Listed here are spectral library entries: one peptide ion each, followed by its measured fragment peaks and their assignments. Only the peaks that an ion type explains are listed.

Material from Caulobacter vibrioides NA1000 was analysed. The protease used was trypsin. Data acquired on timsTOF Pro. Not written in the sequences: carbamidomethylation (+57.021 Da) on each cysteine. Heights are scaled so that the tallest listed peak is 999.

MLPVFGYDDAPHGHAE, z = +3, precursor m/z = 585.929
344.19 60 int(PVF)
359.67 47 y7++
556.22 67 y10++
647.29 292 y6
718.32 123 y7
756.33 132 y14++
756.83 240 y14++ 13C
833.36 58 y8
948.37 132 y9
1168.46 331 y11
1315.53 677 y12
1511.65 999 y14
Confidence: 99%

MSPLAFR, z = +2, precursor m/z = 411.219
305.16 126 y2-NH3
376.19 43 y3-NH3
393.22 769 y3
472.26 41 a5
500.25 54 b5
506.31 305 y4
586.34 32 y5-NH3
603.36 999 y5
690.40 423 y6
Confidence: 99%